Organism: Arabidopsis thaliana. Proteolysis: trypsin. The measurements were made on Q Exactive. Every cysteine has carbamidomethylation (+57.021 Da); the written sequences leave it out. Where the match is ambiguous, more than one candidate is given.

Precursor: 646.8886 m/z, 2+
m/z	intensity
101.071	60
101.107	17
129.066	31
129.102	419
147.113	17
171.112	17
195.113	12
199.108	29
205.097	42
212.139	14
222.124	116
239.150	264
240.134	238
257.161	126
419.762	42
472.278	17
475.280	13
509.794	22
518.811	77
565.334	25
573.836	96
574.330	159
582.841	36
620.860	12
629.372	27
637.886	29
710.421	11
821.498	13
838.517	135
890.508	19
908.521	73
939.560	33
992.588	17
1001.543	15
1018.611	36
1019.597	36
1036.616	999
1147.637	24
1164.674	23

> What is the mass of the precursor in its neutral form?
Mass (neutral) 1291.763 Da, computed as (m/z − 1.00728) × 2.

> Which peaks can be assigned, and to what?
- 101.071: immonium Q
- 101.107: a1
- 129.102: y1-H2O
- 147.113: y1
- 171.112: internal PT-CO
- 199.108: internal PT
- 239.150: b2-H2O
- 240.134: b2-NH3
- 257.161: b2
- 419.762: y7++
- 472.278: y4
- 518.811: y9++
- 573.836: b10++
- 574.330: y10-NH3++
- 582.841: y10++
- 637.886: prec-H2O++
- 821.498: b7
- 838.517: y7
- 939.560: y8
- 1018.611: y9-H2O
- 1019.597: y9-NH3
- 1036.616: y9
- 1147.637: y10-NH3
- 1164.674: y10

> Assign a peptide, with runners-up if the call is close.
KQPTPLRPVEK
Certainty: 99%

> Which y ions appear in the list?
y1, y4, y7, y8, y9 and y10.

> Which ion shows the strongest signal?
The signal at m/z 1036.616 corresponds to y9, namely the last 9 residues (PTPLRPVEK), charge 1+.

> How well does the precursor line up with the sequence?
Calculated m/z 646.8879 implies an error of +1.1 ppm.

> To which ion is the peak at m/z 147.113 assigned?
The peak at m/z 147.113 comes from y1, that is, the last residue (K), charge 1+.